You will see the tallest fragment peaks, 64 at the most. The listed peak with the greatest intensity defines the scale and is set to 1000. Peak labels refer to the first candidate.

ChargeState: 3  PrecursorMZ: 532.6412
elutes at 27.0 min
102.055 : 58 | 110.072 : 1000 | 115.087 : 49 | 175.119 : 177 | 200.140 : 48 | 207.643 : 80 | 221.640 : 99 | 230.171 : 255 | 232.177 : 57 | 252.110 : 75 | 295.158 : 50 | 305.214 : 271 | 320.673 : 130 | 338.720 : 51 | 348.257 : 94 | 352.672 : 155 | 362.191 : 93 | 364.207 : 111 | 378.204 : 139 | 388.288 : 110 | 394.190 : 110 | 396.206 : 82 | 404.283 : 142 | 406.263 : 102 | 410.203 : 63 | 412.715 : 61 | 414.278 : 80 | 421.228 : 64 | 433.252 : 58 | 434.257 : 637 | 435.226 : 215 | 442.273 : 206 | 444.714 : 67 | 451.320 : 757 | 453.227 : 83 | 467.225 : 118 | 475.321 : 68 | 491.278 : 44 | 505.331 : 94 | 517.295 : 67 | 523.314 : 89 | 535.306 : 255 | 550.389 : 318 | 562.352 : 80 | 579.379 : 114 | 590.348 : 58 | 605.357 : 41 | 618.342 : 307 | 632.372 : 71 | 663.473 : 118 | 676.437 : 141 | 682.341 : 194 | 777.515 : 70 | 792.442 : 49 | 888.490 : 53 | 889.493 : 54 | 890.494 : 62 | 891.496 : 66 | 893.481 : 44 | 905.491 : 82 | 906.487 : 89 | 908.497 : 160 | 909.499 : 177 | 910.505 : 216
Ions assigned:
y1 451.320
y2 550.389
y3 663.473
y4 777.515
b1 434.257
b2 535.306
b3 682.341
b4(2+) 410.203
b5(2+) 467.225
b2-H2O 517.295
b3-CH4SO 618.342
a1 406.263
int. HN 252.110
imm E 102.055
imm H 110.072
intact tag 305.214
Putative peptide: (+304.21)-ETM(+15.99)HNLVK(+304.21)
Reliability: very high
Modified residues: a TMTpro tag on the N-terminus, oxidation on M3 and a TMTpro tag on K8
Calculated monoisotopic mass: 1594.8998 Da
Share of listed intensity explained: 48%
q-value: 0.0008
Measured neutral mass: 1594.902 Da
Order not shown by the fragments: none

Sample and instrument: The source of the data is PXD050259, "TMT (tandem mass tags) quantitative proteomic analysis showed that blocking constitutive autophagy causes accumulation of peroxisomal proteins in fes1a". Taxonomy: Arabidopsis thaliana. Conditions of this sample: material: seedlings; medium: MS solid medium. Enzyme used for proteolysis: trypsin. Setup: Q Exactive HF, HCD.